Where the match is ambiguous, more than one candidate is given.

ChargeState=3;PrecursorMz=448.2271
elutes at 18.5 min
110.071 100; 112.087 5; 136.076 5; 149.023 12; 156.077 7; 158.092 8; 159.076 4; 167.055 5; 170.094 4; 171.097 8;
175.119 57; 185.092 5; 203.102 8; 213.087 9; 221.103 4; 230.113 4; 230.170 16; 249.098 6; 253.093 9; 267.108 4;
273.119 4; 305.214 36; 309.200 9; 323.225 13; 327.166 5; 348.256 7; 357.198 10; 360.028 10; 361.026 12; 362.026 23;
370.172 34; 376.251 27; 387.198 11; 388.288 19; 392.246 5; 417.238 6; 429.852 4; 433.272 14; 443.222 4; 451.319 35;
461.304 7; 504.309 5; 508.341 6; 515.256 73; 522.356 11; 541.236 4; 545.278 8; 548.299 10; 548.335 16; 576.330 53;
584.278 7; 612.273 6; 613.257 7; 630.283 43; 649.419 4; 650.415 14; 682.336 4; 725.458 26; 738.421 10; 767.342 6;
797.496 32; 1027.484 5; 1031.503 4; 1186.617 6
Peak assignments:
| m/z | ion |
|---|---|
| 110.071 | imm. H |
| 515.256 | y(5)+ |
| 175.119 | y(1)+ |
| 576.330 | b(3)+ |
| 630.283 | y(6)+ |
| 305.214 | cleaved tag |
| 370.172 | y(3)-NH3+ |
| 376.251 | b(1)+ |
| 548.335 | a(3)+ |
| 387.198 | y(3)+ |
| 357.198 | b(4)++ |
| 253.093 | internal HN[+0.9840] |
| 213.087 | internal PD |
| 158.092 | y(1)-NH3+ |
| 613.257 | y(6)-NH3+ |
| 348.256 | a(1)+ |
| 767.342 | y(7)+ |
| 612.273 | y(6)-H2O+ |
| 249.098 | internal EH-H2O |
| 185.092 | internal PD-CO |
| 112.087 | imm. R-NH3 |
| 267.108 | internal EH |
| 443.222 | b(6)++ |
| 273.119 | y(2)-NH3+ |
Putative peptide: [+304.2071]-AAEHN[+0.9840]GAPDR
Confidence: 99%
Also possible: none
Formula: C49[13C]7H88N16[15N]2O20
Error: -0.2 ppm
Matched intensity: 58%
Bonds covered: 7 of 9
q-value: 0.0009
Protein: F-actin-uncapping protein LRRC16A (Carmil1, Q6EDY6)
Protein positions: 1115-1124
Protein's organism: Mus musculus
Measured neutral mass: 1341.659 Da

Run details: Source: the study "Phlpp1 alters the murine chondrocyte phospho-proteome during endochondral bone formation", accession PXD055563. Species sampled: Mus musculus. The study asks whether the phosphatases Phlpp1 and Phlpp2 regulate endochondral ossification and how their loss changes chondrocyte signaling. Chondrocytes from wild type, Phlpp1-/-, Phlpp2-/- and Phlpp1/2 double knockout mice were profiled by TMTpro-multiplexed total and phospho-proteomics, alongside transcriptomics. Conditions of this sample: material: chondrocytes; extract: total protein (unenriched); fraction: 05. The protein sample was treated with trypsin for digestion. Note that the instrument was Orbitrap Fusion Lumos.